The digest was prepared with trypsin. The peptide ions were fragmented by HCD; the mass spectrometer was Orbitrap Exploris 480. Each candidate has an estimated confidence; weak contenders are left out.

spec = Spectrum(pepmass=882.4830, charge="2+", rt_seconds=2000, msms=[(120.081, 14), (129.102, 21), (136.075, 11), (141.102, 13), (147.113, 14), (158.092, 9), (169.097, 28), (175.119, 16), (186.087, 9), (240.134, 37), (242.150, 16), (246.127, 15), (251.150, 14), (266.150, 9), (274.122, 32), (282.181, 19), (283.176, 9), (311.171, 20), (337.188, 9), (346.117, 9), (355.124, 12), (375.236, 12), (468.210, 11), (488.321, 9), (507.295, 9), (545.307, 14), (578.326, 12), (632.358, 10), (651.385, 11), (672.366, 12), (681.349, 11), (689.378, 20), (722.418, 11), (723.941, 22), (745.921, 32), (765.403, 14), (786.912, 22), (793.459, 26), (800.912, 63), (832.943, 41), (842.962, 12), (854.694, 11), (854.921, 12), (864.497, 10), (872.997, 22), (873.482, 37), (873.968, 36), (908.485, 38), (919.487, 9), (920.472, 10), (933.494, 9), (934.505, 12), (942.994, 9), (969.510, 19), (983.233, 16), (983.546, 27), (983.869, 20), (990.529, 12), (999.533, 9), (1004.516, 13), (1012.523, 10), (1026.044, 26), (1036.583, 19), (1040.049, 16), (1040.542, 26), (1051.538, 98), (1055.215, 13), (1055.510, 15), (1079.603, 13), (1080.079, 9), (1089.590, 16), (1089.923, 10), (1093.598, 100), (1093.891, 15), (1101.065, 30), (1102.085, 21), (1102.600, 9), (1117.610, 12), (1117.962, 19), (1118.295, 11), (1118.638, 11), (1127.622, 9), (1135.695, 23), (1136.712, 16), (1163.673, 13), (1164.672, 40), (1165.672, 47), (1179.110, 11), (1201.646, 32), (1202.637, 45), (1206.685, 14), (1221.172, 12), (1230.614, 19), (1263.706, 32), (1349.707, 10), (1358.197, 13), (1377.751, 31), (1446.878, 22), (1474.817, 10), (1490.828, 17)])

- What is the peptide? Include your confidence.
  VC[+71.0371]LNGLGKDAAYIISR
Estimated confidence: 90%

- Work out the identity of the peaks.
  imm. Y	136.08
y1-17	158.09
y1	175.12
a2	246.13
b2	274.12
y3	375.24
y4	488.32
y12^2	632.36
y5	651.39
y13^2	689.38
y6	722.42
y14^2	745.92
b15-17^2	786.91
y7	793.46
y15^2	832.94
prec-18^2	873.48
prec-17^2	873.97
y8	908.49
y9	1036.58
y10	1093.60
y11	1206.69
y12	1263.71
y13	1377.75
y14	1490.83

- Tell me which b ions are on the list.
  b2.